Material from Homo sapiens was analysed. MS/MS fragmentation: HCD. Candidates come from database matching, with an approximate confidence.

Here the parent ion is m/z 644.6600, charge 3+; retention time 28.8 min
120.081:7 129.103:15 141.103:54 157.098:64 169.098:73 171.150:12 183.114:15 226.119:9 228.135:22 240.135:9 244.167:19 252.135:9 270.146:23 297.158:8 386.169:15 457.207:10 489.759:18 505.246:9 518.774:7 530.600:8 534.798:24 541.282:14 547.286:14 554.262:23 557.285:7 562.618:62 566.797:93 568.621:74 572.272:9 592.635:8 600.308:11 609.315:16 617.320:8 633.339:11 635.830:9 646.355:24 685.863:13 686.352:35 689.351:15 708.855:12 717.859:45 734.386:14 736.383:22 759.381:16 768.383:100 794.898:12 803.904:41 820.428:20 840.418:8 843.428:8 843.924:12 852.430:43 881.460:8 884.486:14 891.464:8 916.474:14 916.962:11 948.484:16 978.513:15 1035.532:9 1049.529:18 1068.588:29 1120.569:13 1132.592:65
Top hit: VGAPATGSGTPGPFTKEGGML
Estimated probability: 60%
Neutral mass: 1930.958 Da
Explained peaks:
* 120.081 = Imm-F
* 129.103 = a2
* 157.098 = b2
* 228.135 = b3
* 843.924 = y18-18^2
* 916.962 = y20^2